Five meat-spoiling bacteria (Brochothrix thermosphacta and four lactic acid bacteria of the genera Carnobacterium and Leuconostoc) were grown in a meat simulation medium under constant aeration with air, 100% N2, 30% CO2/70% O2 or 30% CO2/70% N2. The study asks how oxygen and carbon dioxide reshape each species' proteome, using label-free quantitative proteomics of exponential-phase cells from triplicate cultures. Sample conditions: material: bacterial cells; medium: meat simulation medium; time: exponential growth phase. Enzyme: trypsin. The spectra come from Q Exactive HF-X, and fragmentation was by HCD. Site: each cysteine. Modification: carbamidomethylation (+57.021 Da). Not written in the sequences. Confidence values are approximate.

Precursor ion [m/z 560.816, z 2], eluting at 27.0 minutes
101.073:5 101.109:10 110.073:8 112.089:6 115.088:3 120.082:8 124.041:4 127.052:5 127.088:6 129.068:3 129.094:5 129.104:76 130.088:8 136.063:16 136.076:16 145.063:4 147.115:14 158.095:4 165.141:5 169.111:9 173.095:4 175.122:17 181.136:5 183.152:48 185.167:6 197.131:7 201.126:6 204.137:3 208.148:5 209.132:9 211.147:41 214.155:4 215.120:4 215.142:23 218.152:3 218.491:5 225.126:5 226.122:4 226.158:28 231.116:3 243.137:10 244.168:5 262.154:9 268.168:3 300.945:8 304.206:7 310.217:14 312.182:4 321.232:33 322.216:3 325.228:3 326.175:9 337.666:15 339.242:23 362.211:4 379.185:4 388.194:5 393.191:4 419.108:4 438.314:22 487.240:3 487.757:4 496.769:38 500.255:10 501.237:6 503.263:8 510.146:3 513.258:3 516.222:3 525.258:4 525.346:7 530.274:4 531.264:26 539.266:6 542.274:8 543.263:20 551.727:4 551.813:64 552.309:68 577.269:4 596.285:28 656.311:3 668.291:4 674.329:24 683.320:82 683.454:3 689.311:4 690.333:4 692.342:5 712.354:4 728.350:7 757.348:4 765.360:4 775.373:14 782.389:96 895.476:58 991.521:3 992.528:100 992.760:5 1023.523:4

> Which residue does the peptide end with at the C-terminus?
R (arginine).

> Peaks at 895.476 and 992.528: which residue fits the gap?
A difference of 97.052 is observed; it matches proline (P), residue mass 97.053.

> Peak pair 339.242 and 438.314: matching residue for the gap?
The match is valine (V): gap 99.072, residue mass 99.068.

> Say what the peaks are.
175.122 → y1+ +R
539.266 → y5+
596.285 → y6+ +G
683.320 → y7+ +S
782.389 → y8+ +V
895.476 → y9+ +I
992.528 → y10+ +P
496.769 → y10++
226.158 → b2+ +KP
339.242 → b3+ +I
438.314 → b4+ +V
525.346 → b5+ +S
158.095 → y1-NH3+
215.120 → y2-NH3+
765.360 → y8-NH3+
208.148 → b2-H2O+
209.132 → b2-NH3+
321.232 → b3-H2O+
322.216 → b3-NH3+
101.109 → a1+
551.813 → p-H2O++
552.309 → p-NH3++
127.052 → int SG-H2O
145.063 → int SG
183.152 → int PI-CO
211.147 → int PI
310.217 → int PIV
112.089 → immonium R-NH3
136.076 → immonium Y

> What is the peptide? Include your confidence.
KPIVSGSGYGR
Estimated confidence: confident

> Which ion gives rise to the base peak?
The identity of the m/z 992.528 peak is y10+: the last 10 residues (PIVSGSGYGR), charge 1+.

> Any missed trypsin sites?
No site was missed.

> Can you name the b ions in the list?
b2, b3, b4 and b5.

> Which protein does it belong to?
L,D-transpeptidase/peptidoglycan binding protein (MX635_02865, A0AAW8RAK9, Carnobacterium divergens), residues 318 to 328 (other genes whose proteins hold it: 1).